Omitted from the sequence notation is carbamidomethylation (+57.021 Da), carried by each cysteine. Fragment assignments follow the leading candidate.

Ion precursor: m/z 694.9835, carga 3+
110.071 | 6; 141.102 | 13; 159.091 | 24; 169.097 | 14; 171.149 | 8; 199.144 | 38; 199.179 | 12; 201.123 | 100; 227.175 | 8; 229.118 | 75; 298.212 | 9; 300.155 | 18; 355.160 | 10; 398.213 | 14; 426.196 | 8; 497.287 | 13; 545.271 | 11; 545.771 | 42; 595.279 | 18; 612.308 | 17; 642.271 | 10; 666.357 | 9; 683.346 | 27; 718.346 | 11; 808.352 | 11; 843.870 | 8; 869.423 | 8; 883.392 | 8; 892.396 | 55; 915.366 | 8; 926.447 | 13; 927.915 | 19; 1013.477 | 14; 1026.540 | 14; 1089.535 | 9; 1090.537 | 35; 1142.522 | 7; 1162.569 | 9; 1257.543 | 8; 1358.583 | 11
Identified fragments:
398.213 y4
497.287 y5
612.308 y6
683.346 y7
869.423 y8
926.447 y9
1013.477 y10
1142.522 y11
1257.543 y12
1358.583 y13
808.352 y16^2+
843.870 y17^2+
892.396 y18^2+
927.915 y19^2+
229.118 b2
300.155 b3
595.279 y6-17
883.392 y18-18^2+
201.123 a2
141.102 int. AP-28
169.097 int. AP
355.160 int. PAGE
426.196 int. PAGEA
110.071 H immonium
159.091 W immonium
Call: DIAPAGEATDESGWADVGHGK
Confidence: almost certain
Formula: C88H131N25O34 | Backbone bonds with an ion: 14 of 20 | Neutral mass: 2081.929 Da

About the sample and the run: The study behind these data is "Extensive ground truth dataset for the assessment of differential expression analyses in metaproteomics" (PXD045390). The protease used was trypsin. Spectra from Orbitrap Exploris 480, fragmentation method HCD.